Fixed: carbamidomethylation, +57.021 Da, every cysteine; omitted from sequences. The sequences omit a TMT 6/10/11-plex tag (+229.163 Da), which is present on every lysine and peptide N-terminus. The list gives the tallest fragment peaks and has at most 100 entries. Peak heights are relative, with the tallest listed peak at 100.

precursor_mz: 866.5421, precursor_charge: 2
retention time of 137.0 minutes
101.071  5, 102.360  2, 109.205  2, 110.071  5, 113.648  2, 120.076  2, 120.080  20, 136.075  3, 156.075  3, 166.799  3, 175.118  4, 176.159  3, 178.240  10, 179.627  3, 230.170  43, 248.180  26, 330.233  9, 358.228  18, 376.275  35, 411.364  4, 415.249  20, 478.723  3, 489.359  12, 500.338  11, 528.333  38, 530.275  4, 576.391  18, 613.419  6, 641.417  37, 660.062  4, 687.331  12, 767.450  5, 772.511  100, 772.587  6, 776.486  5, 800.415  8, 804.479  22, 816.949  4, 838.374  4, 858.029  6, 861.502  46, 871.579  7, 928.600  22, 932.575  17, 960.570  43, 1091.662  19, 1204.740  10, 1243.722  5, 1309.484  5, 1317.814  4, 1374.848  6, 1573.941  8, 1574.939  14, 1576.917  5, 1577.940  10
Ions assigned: {"376.28": "y1", "489.36": "y2", "576.39": "y3", "772.51": "y5", "871.58": "y6", "928.60": "y7", "1091.66": "y8", "1204.74": "y9", "1374.85": "y11", "358.23": "b1", "415.25": "b2", "528.33": "b3", "641.42": "b4", "804.48": "b5", "861.50": "b6", "960.57": "b7", "1243.72": "b10", "330.23": "a1", "500.34": "a3", "613.42": "a4", "776.49": "a5", "932.58": "a7", "858.03": "p-NH3²⁺", "101.07": "imm Q", "136.08": "imm Y", "230.17": "intact tag"}
Putative IDs:
* QGLLYGVPVSLK 0.99
Modifications: only the fixed ones
Calculated monoisotopic mass: 1731.0700 Da
Precursor mass error: -0.2 ppm
Cleavages seen: 10 of 11
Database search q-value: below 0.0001
Species: Felis catus
Observed mass: 1731.070 Da
Order taken from the database: P8-V9

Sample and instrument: Species: Felis catus. Conditions of this sample: material: kidney cortex. Proteolytic enzyme: trypsin. Note that the instrument was Orbitrap Fusion Lumos.